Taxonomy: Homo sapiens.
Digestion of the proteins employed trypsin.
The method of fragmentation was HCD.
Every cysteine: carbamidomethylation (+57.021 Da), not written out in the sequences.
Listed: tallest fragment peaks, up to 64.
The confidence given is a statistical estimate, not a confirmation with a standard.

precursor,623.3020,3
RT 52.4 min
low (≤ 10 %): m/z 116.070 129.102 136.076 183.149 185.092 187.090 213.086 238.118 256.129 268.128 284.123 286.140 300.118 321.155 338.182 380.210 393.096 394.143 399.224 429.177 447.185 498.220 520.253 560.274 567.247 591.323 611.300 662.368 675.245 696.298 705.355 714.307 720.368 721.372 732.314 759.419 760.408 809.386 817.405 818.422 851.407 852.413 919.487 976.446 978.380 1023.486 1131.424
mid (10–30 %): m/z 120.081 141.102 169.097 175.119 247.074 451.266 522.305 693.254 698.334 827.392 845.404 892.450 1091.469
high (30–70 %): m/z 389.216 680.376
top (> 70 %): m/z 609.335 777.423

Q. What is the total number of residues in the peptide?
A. Peptide length = 17 residues.

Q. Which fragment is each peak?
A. y7 (777.423), y5 (609.335), y7 2+ (389.216), y6 (680.376), Imm-F (120.081), b10 (1091.469), y8 (892.450), b8 (845.404), y4 (522.305), y3 (451.266), internal-PDSFMD (693.254), internal-PA-CO (141.102), y1 (175.119), internal-PA (169.097), b7 (698.334), internal-MD (247.074), b8-H2O (827.392), y2 (338.182), y7-H2O 2+ (380.210), internal-PD (213.086), y2-NH3 (321.155), b4 (399.224), internal-PS (185.092), b6 (611.300), y7-H2O (759.419), internal-PST-H2O (268.128), internal-PDS (300.118), internal-PAS-H2O (238.118), y9 (1023.486), Imm-Y (136.076), internal-PAS (256.129), internal-PSTPD (498.220), internal-DPA (284.123), internal-FMD (394.143), a8 (817.405), internal-PST (286.140), b9 (976.446), internal-PDSF (447.185), y5-H2O (591.323), a2 (183.149)

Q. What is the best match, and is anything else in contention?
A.
* IPSTPDSFMDPASALYR (confidence 0.99)